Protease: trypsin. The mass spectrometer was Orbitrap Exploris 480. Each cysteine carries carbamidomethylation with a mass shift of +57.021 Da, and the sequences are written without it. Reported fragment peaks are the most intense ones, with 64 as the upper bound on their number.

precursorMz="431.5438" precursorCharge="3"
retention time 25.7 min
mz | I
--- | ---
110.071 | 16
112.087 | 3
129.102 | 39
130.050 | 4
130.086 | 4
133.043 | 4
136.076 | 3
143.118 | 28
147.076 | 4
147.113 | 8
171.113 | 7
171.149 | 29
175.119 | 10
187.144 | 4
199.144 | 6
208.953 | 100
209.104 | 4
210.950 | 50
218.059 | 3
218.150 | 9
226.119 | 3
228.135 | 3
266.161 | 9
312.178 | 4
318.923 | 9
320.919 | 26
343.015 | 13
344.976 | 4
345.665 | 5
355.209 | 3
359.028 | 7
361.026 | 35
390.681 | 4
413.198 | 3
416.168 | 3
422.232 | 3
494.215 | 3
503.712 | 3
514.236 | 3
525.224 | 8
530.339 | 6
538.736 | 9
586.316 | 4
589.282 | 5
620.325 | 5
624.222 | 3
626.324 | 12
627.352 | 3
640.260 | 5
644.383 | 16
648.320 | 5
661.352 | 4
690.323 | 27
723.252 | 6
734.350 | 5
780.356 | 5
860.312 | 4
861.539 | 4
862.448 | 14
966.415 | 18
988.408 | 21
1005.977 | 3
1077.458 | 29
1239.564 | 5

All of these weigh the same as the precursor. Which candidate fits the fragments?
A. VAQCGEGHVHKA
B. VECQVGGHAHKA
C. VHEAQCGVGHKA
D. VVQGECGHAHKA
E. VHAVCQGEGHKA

Option D.

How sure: 99%
Identified fragments:
- 218.150: y2
- 355.209: y3
- 620.325: y6
- 780.356: y7
- 390.681: y7++
- 966.415: y9
- 199.144: b2
- 1077.458: y10-NH3
- 538.736: y10-H2O++
- 171.149: a2
- 110.071: imm(H)
- 133.043: imm(C(cam))